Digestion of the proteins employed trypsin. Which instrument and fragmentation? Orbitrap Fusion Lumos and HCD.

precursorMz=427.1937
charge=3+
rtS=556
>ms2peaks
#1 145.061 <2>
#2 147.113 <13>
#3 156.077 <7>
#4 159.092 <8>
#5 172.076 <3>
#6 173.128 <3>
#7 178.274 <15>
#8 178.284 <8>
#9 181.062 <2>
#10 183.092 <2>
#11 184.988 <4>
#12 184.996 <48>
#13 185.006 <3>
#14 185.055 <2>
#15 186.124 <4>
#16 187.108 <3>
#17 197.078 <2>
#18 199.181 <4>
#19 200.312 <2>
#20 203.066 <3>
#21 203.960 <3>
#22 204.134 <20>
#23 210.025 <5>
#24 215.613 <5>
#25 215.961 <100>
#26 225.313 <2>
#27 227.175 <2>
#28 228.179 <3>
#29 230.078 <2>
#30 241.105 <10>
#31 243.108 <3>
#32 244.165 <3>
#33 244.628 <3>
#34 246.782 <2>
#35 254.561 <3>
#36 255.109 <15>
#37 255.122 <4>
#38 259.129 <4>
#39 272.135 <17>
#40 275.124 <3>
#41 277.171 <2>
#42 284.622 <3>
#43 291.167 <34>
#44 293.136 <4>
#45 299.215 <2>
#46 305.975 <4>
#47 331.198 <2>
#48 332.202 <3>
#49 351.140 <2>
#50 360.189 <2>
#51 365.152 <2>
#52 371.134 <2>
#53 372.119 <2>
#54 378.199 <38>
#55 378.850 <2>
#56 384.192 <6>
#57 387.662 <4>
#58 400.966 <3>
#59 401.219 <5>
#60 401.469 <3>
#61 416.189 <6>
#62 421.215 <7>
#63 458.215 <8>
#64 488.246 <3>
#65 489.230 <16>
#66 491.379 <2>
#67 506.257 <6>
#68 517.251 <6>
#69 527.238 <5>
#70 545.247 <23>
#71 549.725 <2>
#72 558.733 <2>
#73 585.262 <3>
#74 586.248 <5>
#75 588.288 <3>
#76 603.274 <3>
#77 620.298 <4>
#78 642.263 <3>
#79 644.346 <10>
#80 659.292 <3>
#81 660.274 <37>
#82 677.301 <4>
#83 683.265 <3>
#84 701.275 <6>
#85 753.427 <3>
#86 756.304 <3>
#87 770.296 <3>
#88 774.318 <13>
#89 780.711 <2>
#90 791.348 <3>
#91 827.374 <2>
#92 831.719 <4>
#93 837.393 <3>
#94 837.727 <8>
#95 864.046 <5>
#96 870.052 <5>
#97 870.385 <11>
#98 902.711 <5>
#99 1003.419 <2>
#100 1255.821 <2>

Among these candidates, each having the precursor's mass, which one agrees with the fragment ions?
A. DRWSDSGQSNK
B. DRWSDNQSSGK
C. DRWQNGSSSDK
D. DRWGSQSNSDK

Choose B, DRWSDNQSSGK. The b and y ion matches total 6 for A, 12 for B, 3 for C and 3 for D.

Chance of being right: 0.99
Matched peaks: 147.113 is y1, 204.134 is y2, 291.167 is y3, 378.199 is y4, 506.257 is y5, 620.298 is y6, 272.135 is b2, 458.215 is b3, 545.247 is b4, 660.274 is b5, 774.318 is b6, 387.662 is b6^2, 186.124 is y2-H2O, 187.108 is y2-NH3, 360.189 is y4-H2O, 488.246 is y5-H2O, 489.230 is y5-NH3, 244.628 is y5-H2O^2, 603.274 is y6-NH3, 255.109 is b2-NH3, 527.238 is b4-H2O, 642.263 is b5-H2O, 756.304 is b6-H2O, 517.251 is a4, 159.092 is immonium W